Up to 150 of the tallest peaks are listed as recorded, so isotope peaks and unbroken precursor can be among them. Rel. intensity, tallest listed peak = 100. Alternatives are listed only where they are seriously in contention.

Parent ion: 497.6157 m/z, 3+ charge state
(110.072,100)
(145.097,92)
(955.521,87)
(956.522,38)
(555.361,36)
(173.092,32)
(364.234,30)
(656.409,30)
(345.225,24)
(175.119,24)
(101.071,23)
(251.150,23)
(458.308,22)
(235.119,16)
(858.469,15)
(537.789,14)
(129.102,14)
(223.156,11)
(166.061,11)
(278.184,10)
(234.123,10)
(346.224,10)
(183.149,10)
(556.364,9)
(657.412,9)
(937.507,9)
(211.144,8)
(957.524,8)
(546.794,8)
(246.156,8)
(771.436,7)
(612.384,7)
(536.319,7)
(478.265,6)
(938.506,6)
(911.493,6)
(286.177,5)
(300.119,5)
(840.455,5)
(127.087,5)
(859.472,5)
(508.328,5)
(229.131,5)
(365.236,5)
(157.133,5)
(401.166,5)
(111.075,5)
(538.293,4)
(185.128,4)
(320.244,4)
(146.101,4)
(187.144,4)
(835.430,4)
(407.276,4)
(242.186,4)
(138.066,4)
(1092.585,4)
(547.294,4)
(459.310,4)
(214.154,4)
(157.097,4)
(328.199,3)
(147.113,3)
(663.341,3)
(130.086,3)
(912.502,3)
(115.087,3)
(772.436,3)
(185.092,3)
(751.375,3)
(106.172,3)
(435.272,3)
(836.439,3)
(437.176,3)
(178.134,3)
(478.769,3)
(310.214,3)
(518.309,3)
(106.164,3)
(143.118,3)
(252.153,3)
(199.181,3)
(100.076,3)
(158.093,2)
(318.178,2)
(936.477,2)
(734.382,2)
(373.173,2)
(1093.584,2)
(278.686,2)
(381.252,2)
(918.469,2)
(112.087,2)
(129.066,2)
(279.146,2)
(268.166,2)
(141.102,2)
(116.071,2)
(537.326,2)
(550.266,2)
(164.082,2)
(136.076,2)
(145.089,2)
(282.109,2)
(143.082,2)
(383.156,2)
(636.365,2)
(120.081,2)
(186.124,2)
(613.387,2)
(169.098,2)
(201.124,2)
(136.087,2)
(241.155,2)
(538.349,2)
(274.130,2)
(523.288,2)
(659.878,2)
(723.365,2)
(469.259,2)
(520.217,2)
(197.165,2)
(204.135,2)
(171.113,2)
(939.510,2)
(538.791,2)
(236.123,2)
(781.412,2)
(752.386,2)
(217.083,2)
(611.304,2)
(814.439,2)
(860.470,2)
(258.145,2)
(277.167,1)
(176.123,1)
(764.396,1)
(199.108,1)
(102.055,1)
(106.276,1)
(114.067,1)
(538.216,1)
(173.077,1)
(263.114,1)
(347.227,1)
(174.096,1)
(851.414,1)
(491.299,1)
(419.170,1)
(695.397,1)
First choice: TAILHPSDTPLVAR, 0.99
Modifications: none; Precursor mass error: -0.0 ppm; Matched intensity: 81%; Backbone bonds with an ion: 13 of 13; Order not fixed by the main ion series: none
Labelled peaks: immonium H (110.072), a(2) (145.097), y(9) (955.521), y(9) iso1 (956.522), y(5) (555.361), b(2) (173.092), internal ILH (364.234), y(6) (656.409), y(3) (345.225), y(1) (175.119), internal LH (251.150), y(4) (458.308), internal HP (235.119), y(8) (858.469), y(10)-18(2+) (537.789), internal LH-28 (223.156), y(5)(2+) (278.184), y(3) iso1 (346.224), internal PL-28 (183.149), y(5) iso1 (556.364), y(6) iso1 (657.412), y(9)-18 (937.507), internal PL (211.144), y(9) iso2 (957.524), y(10)(2+) (546.794), y(2) (246.156), y(7) (771.436), b(5) (536.319), y(9)(2+) (478.265), y(9)-18 iso1 (938.506), b(3) (286.177), internal PSD (300.119), y(8)-18 (840.455), y(8) iso1 (859.472), a(5) (508.328), y(2)-17 (229.131), internal ILH iso1 (365.236), internal AI-28 (157.133), internal PSDT (401.166), immonium H iso1 (111.075), y(10)-18(2+) iso1 (538.293), internal AI (185.128), a(2) iso1 (146.101), b(8) (835.430), y(10) (1092.585), y(10)(2+) iso1 (547.294), y(4) iso1 (459.310), internal PS-28 (157.097), y(3)-17 (328.199), y(7) iso1 (772.436), internal PS (185.092), internal AILH (435.272), b(8) iso1 (836.439), internal HPSD (437.176), y(9)(2+) iso1 (478.769), internal PLV (310.214), b(5)-18 (518.309), internal VA-28 (143.118), internal LH iso1 (252.153), y(1)-17 (158.093), b(9) (936.477), y(10) iso1 (1093.584), y(5)(2+) iso1 (278.686), b(4)-18 (381.252), b(9)-18 (918.469), immonium R-17 (112.087), b(3)-18 (268.166), b(5) iso1 (537.326), internal PSD-18 (282.109), y(12)(2+) (659.878), y(9)-18(2+) (469.259), internal VA (171.113), y(9)-18 iso2 (939.510), y(10)-18(2+) iso2 (538.791), internal HP iso1 (236.123), internal DT (217.083), internal PSDTPL (611.304), y(8) iso2 (860.470), y(1) iso1 (176.123), internal TP (199.108), y(3) iso2 (347.227), b(2) iso1 (174.096), y(13)(2+) (695.397)

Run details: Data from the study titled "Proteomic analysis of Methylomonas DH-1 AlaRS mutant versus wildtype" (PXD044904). Sample organism: Methylomonas sp. Sample details: strain: DH-1; material: cells; medium: nitrate mineral salts medium with 20% methane. The enzyme used for digestion was trypsin. These are HCD spectra acquired on Q Exactive Plus.